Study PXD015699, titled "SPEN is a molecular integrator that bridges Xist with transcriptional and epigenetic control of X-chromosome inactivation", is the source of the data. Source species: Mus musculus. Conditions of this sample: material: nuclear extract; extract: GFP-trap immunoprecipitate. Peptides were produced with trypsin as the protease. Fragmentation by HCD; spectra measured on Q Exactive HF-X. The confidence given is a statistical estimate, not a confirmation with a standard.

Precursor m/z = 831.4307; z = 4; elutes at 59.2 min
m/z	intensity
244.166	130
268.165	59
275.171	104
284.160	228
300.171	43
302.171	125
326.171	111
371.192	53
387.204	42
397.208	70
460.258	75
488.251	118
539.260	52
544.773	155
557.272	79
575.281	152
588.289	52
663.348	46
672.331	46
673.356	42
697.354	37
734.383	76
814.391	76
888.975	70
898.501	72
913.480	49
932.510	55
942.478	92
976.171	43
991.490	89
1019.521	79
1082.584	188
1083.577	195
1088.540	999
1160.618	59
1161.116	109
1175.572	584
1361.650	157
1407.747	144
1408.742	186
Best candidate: APVETAQ(+0.98)PAHPSPVSVSMKPDLPSPLSSQAAPK [0.40] / APVETAQPAHPSPVSVSMKPDLPSPLSSQAAPK with an M+1 precursor [0.20]
Precursor neutral mass: 3321.694 Da
Labelled peaks, taking the likeliest candidate:
244.166	130	y2+
268.165	59	b3+
275.171	104	?
284.160	228	?
300.171	43	?
302.171	125	?
326.171	111	?
371.192	53	?
387.204	42	?
397.208	70	b4+
460.258	75	?
488.251	118	?
539.260	52	?
544.773	155	?
557.272	79	?
575.281	152	?
588.289	52	?
663.348	46	?
672.331	46	?
673.356	42	?
697.354	37	?
734.383	76	?
814.391	76	?
888.975	70	?
898.501	72	y9+
913.480	49	?
932.510	55	?
942.478	92	?
976.171	43	y29+++
991.490	89	?
1019.521	79	?
1082.584	188	y11+
1083.577	195	?
1088.540	999	?
1160.618	59	y23++
1161.116	109	y23++ isotope
1175.572	584	?
1361.650	157	?
1407.747	144	y14+
1408.742	186	y14+ isotope